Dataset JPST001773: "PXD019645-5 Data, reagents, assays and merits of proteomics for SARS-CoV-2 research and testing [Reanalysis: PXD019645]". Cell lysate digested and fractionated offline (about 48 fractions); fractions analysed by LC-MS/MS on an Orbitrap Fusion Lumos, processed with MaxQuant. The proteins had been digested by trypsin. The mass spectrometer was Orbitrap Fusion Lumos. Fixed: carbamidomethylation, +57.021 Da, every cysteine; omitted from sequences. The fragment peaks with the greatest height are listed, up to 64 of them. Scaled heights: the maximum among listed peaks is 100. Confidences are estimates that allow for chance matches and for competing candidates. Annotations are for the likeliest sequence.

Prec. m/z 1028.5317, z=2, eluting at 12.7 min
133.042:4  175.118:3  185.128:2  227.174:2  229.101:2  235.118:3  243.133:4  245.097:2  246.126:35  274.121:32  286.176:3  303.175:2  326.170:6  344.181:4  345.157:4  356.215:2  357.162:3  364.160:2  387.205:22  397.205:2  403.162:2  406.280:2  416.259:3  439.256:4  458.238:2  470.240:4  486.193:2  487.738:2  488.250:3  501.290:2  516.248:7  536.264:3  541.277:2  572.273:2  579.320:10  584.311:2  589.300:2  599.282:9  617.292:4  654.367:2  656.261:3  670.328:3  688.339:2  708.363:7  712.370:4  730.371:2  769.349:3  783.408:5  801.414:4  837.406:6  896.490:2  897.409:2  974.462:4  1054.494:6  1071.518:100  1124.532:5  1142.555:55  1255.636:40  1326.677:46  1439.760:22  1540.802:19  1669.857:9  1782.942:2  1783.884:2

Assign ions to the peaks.
- y1+ +R, 175.118
- y2+ +Q, 303.175
- y3+ +I, 416.259
- y4+ +Y, 579.320
- y5+ +E, 708.363
- y6+ +E, 837.406
- y7+ +H, 974.462
- y8+ +P, 1071.518
- y8++, 536.264
- y9+ +A, 1142.555
- y10+ +L, 1255.636
- y11+ +A, 1326.677
- y12+ +L, 1439.760
- y13+ +T, 1540.802
- y14+ +E, 1669.857
- y15+ +L, 1782.942
- b2+ +CL, 274.121
- b3+ +L, 387.205
- b4+ +E, 516.248
- b5+ +T, 617.292
- b6+ +L, 730.371
- b7+ +A, 801.414
- y8-NH3+, 1054.494
- y9-H2O+, 1124.532
- b5-H2O+, 599.282
- b6-H2O+, 712.370
- b7-H2O+, 783.408
- b8-H2O+, 896.490
- a1+, 133.042
- a2+, 246.126
- a4+, 488.250
- a5+, 589.300
- int(LA), 185.128
- int(LL), 227.174
- int(PH), 235.118
- int(LE), 243.133
- int(TLA), 286.176
- int(LET-H2O), 326.170
- int(LET), 344.181
- int(LLE), 356.215
- int(PHE), 364.160
- int(PHEEY), 656.261
- int(PHEEYI), 769.349

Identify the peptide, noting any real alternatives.
1. CLLETLALAPHEEYIQR (prob. 0.99)